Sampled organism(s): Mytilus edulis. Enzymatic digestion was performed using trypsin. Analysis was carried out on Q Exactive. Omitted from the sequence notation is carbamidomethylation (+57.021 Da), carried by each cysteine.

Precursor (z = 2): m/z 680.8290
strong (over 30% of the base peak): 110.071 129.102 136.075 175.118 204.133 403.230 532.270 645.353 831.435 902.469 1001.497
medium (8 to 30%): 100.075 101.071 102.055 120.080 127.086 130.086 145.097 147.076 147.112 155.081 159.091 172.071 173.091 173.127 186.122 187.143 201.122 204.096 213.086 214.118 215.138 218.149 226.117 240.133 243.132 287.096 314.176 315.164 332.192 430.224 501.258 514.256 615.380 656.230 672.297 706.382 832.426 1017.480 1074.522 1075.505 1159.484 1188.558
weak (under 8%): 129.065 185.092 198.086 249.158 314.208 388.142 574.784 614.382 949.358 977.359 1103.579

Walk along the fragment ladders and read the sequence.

Neutral precursor mass: 1359.643 Da, from m/z 680.8290 at charge 2+.

y ladder from the C-terminus, baseline water + proton = 19.018:
y1 147.112: +128.094 = K
y2 204.133: +57.021 = G
y3 332.192: +128.059 = Q
y4 403.230: +71.038 = A
y5 532.270: +129.040 = E
y6 645.353: +113.083 = L/I
y7 831.435: +186.082 = W
y8 902.469: +71.034 = A
y10 1074.522: +172.053 = perhaps D + G (order unknown)
y11 1188.558: +114.036 = N
From the end of the y ladder to the whole peptide (MH+): 172.09 = perhaps A + T (order unknown)

So far the sequence reads {172.09}N{172.053}AWLEAQGK, with masses in place of the unread parts. L = Leu or Ile.

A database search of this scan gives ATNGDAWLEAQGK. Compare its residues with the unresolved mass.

Gap 172.09 -> AT (172.085)
Gap 172.053 -> GD (172.048)
Calculated mass 1359.642 Da; observed 1359.643 Da.

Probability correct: 99%
Peaks accounted for: 129.102 y1-H2O+, 645.353 y6+, 403.230 y4+, 831.435 y7+, 532.270 y5+, 902.469 y8+, 204.133 y2+, 145.097 a2+, 1074.522 y10+, 147.112 y1+, 159.091 W immonium, 332.192 y3+, 130.086 y1-NH3+, 173.091 b2+, 155.081 b2-H2O+, 172.071 internal NG, 315.164 y3-NH3+, 287.096 internal NGD, 1188.558 y11+, 514.256 y5-H2O+, 243.132 internal LE, 314.176 y6-H2O++, 101.071 Q immonium, 186.122 y2-H2O+, 215.138 internal LE-CO, 102.055 E immonium, 388.142 internal TNGD